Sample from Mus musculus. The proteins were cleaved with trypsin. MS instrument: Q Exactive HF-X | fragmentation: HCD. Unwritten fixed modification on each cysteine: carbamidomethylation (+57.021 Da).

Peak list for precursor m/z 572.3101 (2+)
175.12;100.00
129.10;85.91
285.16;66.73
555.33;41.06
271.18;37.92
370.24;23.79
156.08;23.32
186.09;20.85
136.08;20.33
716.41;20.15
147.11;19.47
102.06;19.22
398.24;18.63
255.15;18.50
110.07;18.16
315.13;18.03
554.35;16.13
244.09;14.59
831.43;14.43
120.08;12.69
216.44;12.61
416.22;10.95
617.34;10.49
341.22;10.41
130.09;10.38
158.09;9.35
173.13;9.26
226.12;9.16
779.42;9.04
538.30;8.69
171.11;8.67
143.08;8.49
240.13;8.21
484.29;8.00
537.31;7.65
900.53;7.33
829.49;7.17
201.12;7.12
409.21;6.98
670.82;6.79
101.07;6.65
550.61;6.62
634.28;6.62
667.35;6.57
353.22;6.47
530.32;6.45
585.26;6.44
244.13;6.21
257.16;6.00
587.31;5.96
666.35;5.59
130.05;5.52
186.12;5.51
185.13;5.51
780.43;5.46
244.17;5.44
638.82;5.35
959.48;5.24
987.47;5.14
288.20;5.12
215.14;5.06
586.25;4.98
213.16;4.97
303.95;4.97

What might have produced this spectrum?
DQAIVSAVANR
Estimated probability: 0.99

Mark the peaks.
175.12 [y1], 285.16 [int(VAN)], 716.41 [y7], 315.13 [b3], 244.09 [b2], 617.34 [y6], 158.09 [y1-NH3], 900.53 [y9], 829.49 [y8], 101.07 [imm. Q], 667.35 [b7-H2O]

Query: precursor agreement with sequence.
The theoretical value, m/z 572.3095, yields a relative error of +1.1 ppm.

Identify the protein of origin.
DNA-directed RNA polymerase III subunit RPC3 (Polr3c, Q9D483), residues 247 to 257.